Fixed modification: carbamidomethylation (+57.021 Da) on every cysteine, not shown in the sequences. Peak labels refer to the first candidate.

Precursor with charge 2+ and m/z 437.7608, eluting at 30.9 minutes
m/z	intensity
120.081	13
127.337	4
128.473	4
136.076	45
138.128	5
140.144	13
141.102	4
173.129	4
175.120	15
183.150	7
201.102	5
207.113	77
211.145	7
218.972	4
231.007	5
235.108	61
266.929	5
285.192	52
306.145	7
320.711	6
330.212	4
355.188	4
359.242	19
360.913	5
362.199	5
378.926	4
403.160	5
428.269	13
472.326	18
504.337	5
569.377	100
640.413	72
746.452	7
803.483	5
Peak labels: 136.076: imm Y; 175.120: y1; 183.150: internal PL-CO; 207.113: a2; 211.145: internal PL; 235.108: b2; 285.192: y5++; 306.145: b3; 320.711: y6++; 359.242: y3; 472.326: y4; 569.377: y5; 640.413: y6; 803.483: y7
Call: AYAPLLAR - 0.99
PTMs: none | Share of listed intensity explained: 80% | Cleavages seen: 6 of 7 | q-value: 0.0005 | Precursor neutral mass: 873.507 Da | Residues the ladder does not order: L6-A7

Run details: enzyme=trypsin. The mass spectrometer used was LTQ Orbitrap Elite, with HCD as the fragmentation method.